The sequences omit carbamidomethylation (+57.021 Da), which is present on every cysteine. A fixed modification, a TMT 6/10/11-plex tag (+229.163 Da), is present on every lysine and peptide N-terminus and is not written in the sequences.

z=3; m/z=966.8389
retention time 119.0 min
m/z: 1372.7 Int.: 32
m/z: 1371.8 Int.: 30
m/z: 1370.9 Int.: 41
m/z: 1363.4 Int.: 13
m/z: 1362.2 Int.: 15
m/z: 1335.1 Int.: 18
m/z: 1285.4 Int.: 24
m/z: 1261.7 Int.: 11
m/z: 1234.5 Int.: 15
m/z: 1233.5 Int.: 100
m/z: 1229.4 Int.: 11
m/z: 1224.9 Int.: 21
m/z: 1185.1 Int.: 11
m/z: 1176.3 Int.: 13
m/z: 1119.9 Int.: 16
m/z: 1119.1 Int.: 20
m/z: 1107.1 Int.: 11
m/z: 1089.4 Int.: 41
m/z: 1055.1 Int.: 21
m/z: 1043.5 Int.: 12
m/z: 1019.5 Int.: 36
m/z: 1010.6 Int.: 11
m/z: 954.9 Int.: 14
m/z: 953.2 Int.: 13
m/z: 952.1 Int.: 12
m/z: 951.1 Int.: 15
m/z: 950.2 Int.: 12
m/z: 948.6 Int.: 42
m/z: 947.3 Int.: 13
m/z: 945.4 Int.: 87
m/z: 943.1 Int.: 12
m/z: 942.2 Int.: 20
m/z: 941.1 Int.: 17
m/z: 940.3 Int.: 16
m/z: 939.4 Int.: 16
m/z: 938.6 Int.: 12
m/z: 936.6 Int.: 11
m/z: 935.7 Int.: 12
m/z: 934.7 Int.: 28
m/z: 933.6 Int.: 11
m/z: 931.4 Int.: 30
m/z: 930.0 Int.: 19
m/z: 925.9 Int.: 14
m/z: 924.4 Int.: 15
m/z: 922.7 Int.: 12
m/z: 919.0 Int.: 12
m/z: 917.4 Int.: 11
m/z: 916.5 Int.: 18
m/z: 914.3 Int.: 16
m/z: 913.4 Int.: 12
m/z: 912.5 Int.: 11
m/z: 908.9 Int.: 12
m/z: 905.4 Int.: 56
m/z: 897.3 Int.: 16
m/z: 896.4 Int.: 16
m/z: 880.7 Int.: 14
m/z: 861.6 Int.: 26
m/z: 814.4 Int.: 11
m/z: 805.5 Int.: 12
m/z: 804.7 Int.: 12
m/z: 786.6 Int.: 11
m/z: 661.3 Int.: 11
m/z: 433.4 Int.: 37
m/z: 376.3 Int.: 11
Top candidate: VLNEECDQNWYKAELN(+0.98)GK - confident
Mods: deamidation on N16 | Formula: C119[13C]12H203N28[15N]3O40S | Monoisotopic mass: 2897.4838 Da | Precursor error: +3.8 ppm | Bond coverage: 9 of 17 | Species: Homo sapiens | Neutral mass: 2897.495 Da | Order not shown by the fragments: V1-L2, N3-E5, C6-D7, Q8-K12
Interpreted peaks: 376.3 [y_1]; 433.4 [y_2]; 661.3 [y_4]; 814.4 [b_5]; 861.6 [y_6]; 905.4 [y_11^2]; 1010.6 [b_12-H2O^2]; 1019.5 [b_12^2]; 1043.5 [y_13^2]; 1055.1 [b_13^2]; 1089.4 [b_7]; 1176.3 [b_15^2]; 1224.9 [b_16-H2O^2]; 1229.4 [y_16^2]; 1233.5 [b_16^2]

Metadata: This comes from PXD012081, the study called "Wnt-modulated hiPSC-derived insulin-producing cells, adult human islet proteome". Species sampled: Homo sapiens. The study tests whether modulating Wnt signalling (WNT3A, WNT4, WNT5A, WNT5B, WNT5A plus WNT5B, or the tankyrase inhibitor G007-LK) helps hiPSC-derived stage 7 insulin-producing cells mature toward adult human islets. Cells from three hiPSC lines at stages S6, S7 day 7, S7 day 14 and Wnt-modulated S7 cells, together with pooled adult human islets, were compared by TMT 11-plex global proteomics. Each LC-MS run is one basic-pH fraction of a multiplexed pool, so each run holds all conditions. Experimental condition: run type: fraction series; material: hiPSC-derived pancreatic endocrine cells and adult pancreatic islets (mixed in TMT pool); extract: basic pH reversed-phase peptide fraction. Enzymatic digestion was performed using trypsin. Recorded with CID fragmentation (instrument: Orbitrap Fusion). The fragment scans are low resolution (about ±0.5 m/z).